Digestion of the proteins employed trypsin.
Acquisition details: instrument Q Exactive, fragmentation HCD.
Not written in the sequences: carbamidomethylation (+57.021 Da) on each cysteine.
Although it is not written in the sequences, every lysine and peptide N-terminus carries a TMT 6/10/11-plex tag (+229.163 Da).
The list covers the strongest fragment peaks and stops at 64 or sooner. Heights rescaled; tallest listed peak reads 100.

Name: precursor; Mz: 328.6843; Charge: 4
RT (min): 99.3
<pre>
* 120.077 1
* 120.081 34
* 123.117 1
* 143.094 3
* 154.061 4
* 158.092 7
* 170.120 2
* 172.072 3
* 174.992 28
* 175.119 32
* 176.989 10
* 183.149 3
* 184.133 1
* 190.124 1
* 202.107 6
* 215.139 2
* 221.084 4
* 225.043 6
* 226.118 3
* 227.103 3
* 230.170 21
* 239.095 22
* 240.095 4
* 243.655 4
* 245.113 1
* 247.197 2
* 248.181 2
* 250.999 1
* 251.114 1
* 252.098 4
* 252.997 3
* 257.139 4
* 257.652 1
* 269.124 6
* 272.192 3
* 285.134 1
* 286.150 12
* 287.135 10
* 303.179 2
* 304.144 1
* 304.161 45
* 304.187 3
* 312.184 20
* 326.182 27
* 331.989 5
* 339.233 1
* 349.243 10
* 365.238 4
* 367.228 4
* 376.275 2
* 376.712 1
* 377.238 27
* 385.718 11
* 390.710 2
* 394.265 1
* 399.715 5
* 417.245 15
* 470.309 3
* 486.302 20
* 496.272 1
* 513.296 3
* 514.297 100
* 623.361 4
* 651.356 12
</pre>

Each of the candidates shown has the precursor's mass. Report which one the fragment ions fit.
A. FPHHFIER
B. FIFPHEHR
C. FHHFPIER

The peptide is FHHFPIER (C). Per candidate, the matched b and y ions number 4 for A, 2 for B and 9 for C.

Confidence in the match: confident
What each peak is: 120.08 = imm F, 158.09 = y1-NH3, 175.12 = y1, 230.17 = tag ion, 257.14 = int. HF-CO, 257.65 = b2 2+, 285.13 = int. HF, 286.15 = y2-H2O, 287.14 = y2-NH3, 304.16 = y2, 326.18 = b3 2+, 349.24 = a1, 377.24 = b1, 390.71 = b4-H2O 2+, 399.72 = b4 2+, 417.25 = y3, 486.30 = a2, 514.30 = b2, 623.36 = a3, 651.36 = b3